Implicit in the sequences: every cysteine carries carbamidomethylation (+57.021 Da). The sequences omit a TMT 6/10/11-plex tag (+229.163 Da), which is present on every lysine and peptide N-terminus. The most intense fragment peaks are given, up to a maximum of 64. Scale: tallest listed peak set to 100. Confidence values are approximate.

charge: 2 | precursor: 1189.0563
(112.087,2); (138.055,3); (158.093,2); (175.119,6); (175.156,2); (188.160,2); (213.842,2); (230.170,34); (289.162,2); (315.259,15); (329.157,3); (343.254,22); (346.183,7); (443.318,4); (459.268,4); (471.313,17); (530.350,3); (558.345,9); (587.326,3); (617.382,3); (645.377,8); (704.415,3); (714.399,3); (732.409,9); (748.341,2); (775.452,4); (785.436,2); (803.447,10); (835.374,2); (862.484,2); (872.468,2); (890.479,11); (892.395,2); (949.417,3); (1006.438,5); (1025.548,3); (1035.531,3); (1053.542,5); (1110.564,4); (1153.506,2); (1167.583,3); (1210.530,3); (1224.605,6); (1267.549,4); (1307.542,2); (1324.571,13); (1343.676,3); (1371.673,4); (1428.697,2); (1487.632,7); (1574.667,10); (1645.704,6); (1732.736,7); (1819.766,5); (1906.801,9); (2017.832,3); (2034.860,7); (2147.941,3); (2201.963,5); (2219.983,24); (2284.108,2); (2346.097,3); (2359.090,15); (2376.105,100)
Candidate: LQSSSASYGGGFGGGSCQ(+0.98)LGGGR (almost certain)
Modifications: deamidation on Q18 | Mass error: +0.6 ppm | Explained intensity: 66% | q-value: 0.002 | Protein: Keratin, type I cytoskeletal 13 (KRT13, P13646) | Location: 5-27 | Protein's organism: Homo sapiens
Identified fragments:
(112.087,2) Imm-R-NH3; (138.055,3) n/a; (158.093,2) y_1-NH3; (175.119,6) y_1; (175.156,2) n/a; (188.160,2) n/a; (213.842,2) n/a; (230.170,34) intact tag; (289.162,2) y_3; (315.259,15) a_1; (329.157,3) y_4-NH3; (343.254,22) b_1; (346.183,7) y_4; (443.318,4) a_2; (459.268,4) y_5; (471.313,17) b_2; (530.350,3) a_3; (558.345,9) b_3; (587.326,3) n/a; (617.382,3) a_4; (645.377,8) b_4; (704.415,3) a_5; (714.399,3) b_5-H2O; (732.409,9) b_5; (748.341,2) y_7; (775.452,4) a_6; (785.436,2) b_6-H2O; (803.447,10) b_6; (835.374,2) y_8; (862.484,2) a_7; (872.468,2) b_7-H2O; (890.479,11) b_7; (892.395,2) y_9; (949.417,3) y_10; (1006.438,5) y_11; (1025.548,3) a_8; (1035.531,3) b_8-H2O; (1053.542,5) b_8; (1110.564,4) b_9; (1153.506,2) y_12; (1167.583,3) b_10; (1210.530,3) y_13; (1224.605,6) b_11; (1267.549,4) y_14; (1307.542,2) y_15-NH3; (1324.571,13) y_15; (1343.676,3) a_12; (1371.673,4) b_12; (1428.697,2) b_13; (1487.632,7) y_16; (1574.667,10) y_17; (1645.704,6) y_18; (1732.736,7) y_19; (1819.766,5) y_20; (1906.801,9) y_21; (2017.832,3) y_22-NH3; (2034.860,7) y_22; (2147.941,3) n/a; (2201.963,5) n/a; (2219.983,24) n/a; (2284.108,2) n/a; (2346.097,3) n/a; (2359.090,15) n/a; (2376.105,100) n/a

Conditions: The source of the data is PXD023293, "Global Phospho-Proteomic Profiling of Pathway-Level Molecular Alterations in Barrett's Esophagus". The sample was prepared from Homo sapiens. Recorded for this sample: material: esophageal biopsy; multiplexed: Barrett's esophagus, paired adjacent normal and non-Barrett's control biopsies. Digestion of the proteins employed trypsin. Source instrument: Q Exactive HF-X. These are deconvoluted peaks, so an ion of higher charge, the precursor included, can appear at its 1+ m/z.